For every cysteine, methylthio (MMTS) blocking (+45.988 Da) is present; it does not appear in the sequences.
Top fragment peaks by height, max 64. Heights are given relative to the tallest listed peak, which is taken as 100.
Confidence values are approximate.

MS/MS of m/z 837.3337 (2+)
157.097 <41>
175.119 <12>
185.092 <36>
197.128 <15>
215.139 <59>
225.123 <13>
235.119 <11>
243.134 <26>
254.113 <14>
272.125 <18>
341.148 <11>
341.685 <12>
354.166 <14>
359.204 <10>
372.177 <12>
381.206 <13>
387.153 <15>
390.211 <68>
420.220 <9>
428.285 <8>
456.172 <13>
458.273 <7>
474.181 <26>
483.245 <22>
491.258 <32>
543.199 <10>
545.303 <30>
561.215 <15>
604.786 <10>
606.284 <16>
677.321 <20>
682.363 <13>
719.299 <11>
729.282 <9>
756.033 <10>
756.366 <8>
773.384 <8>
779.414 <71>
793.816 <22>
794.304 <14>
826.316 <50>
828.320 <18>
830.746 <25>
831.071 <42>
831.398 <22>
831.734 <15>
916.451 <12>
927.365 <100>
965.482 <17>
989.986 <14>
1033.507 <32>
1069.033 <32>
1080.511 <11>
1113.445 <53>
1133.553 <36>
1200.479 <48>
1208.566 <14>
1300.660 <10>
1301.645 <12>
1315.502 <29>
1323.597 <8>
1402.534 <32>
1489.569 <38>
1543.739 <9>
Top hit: SPSSDSWTCADASTGR
Assignment confidence: high, 99%
Elemental formula: C65H100N20O28S2 | Cleavages seen: 13 of 15 | Source protein: ADP-ribosylation factor GTPase-activating protein 1 (Arfgap1, Q62848) | Position in protein: 342-357 | Organism: Rattus norvegicus | Stretches of unproven order: S13-G15
Marked peaks: 157.097 [a2], 175.119 [y1], 185.092 [b2], 254.113 [b3-H2O], 272.125 [b3], 341.148 [b4-H2O], 387.153 [PSSD internal], 420.220 [y4], 456.172 [b5-H2O], 474.181 [b5], 491.258 [y5], 543.199 [b6-H2O], 561.215 [b6], 606.284 [y6], 677.321 [y7], 729.282 [b7-H2O], 793.816 [y15^2], 826.316 [y8], 828.320 [p-H2O^2], 927.365 [y9], 1113.445 [y10], 1200.479 [y11], 1315.502 [y12], 1402.534 [y13], 1489.569 [y14]

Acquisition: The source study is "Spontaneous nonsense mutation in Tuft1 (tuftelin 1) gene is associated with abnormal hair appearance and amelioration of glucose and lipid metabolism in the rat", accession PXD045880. Sample organism: Rattus norvegicus. Sample conditions: strain: BXH6 recombinant inbred; material: liver; genotype: Tuft1 nonsense mutant. Digestion protease: trypsin. Spectra were acquired by HCD fragmentation; the instrument was Orbitrap Exploris 480.